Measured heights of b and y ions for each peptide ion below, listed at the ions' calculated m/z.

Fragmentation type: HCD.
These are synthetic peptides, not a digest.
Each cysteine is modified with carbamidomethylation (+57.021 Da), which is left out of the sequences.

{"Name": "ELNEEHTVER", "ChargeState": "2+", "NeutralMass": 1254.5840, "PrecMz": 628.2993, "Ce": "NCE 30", "mz": [175.12,243.13,304.16,321.17,357.18,385.69,403.23,450.21,504.28,507.24,563.78,615.26,641.34,770.38,853.37,899.42,952.44,1013.46,1081.48,1126.55], "RelativeIntensity": [30,21,19,11,11,7,20,10,63,95,43,4,100,67,4,47,3,80,7,1], "label": ["y1","b2","y2","y5++","b3","y6++","y3","y7++","y4","y8++","y9++","b5","y5","y6","b7","y7","b8","y8","b9","y9"]}

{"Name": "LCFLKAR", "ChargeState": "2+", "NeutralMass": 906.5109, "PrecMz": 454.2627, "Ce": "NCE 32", "mz": [175.12,244.17,246.16,274.12,317.71,374.25,397.72,421.19,487.34,534.27,634.40,733.41,794.43], "RelativeIntensity": [9,1,8,24,8,21,54,8,35,1,100,1,38], "label": ["y1","y4++","y2","b2","y5++","y3","y6++","b3","y4","b4","y5","b6","y6"]}

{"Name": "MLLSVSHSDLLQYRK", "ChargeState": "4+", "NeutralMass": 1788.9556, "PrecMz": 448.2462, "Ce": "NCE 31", "mz": [147.11,245.13,303.21,354.21,387.21,410.76,416.22,449.25,466.28,468.27,478.26,511.79,515.95,580.31,594.34,623.83,673.36,707.42,716.88,773.42,820.50,935.53,970.47,1022.56,1159.62,1246.65], "RelativeIntensity": [11,17,2,5,2,5,8,6,18,2,9,6,10,40,35,64,26,15,100,11,10,7,2,24,3,2], "label": ["y1","b2","y2","y5++","y9+++","y6++","y10+++","y11+++","y3","y7++","y12+++","y8++","y13+++","y9++","y4","y10++","y11++","y5","y12++","y13++","y6","y7","b9","y8","y9","y10"]}

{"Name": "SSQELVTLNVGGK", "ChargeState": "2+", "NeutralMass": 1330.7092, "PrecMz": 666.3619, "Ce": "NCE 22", "mz": [147.11,175.07,204.13,261.16,303.13,360.22,432.17,474.27,545.26,579.33,587.35,622.85,644.33,688.40,745.37,787.47,858.46,900.55,972.50,1029.59,1071.57,1128.59,1157.65], "RelativeIntensity": [1,4,5,18,9,8,31,26,39,34,22,5,33,100,7,91,5,45,2,36,9,1,3], "label": ["y1","b2","y2","y3","b3","y4","b4","y5","b5","y11++","y6","y12++","b6","y7","b7","y8","b8","y9","b9","y10","b10","b11","y11"]}

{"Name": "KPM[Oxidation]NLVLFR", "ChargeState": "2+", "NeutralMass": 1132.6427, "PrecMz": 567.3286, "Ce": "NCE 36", "mz": [175.12,226.15,435.27,503.28,534.34,647.42,761.47,908.50,1005.55], "RelativeIntensity": [100,12,10,35,36,26,68,10,19], "label": ["y1","b2","y3","y8++","y4","y5","y6","y7","y8"]}

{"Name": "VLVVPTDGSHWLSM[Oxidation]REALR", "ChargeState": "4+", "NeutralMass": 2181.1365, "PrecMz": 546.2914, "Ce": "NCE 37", "mz": [175.12,213.16,312.23,322.70,359.24,438.90,439.73,486.91,488.28,496.27,558.94,589.31,591.29,657.84,701.36,729.87,787.38,837.90,886.43], "RelativeIntensity": [25,100,22,2,7,3,4,7,3,5,10,15,43,9,6,35,37,49,39], "label": ["y1","b2","b3","y5++","y3","y10+++","y7++","y12+++","y4","y8++","y14+++","y9++","y15+++","y10++","y11++","y12++","y13++","y14++","y15++"]}

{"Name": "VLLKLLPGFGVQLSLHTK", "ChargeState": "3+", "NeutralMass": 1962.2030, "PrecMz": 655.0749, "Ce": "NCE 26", "mz": [147.11,213.16,248.16,326.24,349.71,385.22,413.74,417.79,454.34,463.28,491.33,491.79,498.30,519.84,565.32,567.42,569.37,585.34,633.40,642.36,680.51,689.94,698.42,698.90,733.46,755.44,819.49,826.48,834.58,858.53,876.03,909.06,925.55,932.57,981.65,982.57,1038.67,1137.74,1186.66,1265.80,1283.71], "RelativeIntensity": [12,39,17,9,4,12,25,5,5,12,9,25,12,43,10,15,15,61,13,67,60,14,78,14,3,20,26,100,24,18,51,4,8,6,31,21,83,29,3,4,9], "label": ["y1","b2","y2","b3","y6++","y3","y7++","b8++","b4","y8++","b9++","y9++","y4","b10++","y10++","b5","b11++","y5","b12++","y12++","b6","b13++","y6","y13++","b14++","y14++","y15++","y7","b8","b16++","y16++","b17++","y8","y17++","b9","y9","b10","b11","y11","b12","y12"]}